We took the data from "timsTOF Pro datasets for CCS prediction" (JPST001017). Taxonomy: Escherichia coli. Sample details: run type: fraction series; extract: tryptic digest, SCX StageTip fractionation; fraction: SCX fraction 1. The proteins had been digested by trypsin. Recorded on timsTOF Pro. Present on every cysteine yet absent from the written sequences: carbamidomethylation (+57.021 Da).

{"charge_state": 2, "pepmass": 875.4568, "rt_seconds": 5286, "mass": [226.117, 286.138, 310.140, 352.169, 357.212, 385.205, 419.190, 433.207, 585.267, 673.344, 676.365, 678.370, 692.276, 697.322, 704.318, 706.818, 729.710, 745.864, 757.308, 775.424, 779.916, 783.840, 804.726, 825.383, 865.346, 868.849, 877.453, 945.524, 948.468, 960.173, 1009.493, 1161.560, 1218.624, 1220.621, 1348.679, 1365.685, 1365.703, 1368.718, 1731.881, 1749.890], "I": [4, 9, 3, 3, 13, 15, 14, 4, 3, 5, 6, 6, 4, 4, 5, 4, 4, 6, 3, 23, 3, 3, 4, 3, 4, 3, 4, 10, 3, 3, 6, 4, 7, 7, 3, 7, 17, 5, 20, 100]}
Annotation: 676.365 -> y5, 775.424 -> y6 +V, 945.524 -> y8 +AV, 1218.624 -> y11 +GDT, 1365.703 -> y12 +F, 286.138 -> b3 +IDG, 385.205 -> b4 +V, 704.318 -> b7 +FGD, 1348.679 -> y12-NH3, 357.212 -> a4, 1749.890 -> prec, 419.190 -> int(DGVF)
Possible peptides:
#1 IDGVFGDTAVVTEWLK | probable
Modifications: none
Precursor error: +0.3 ppm
Matched intensity: 62%
Cleavages seen: 7 of 15
Protein match: Putative ABC transporter arginine-binding protein 2 (artI, P30859)
Organism: Escherichia coli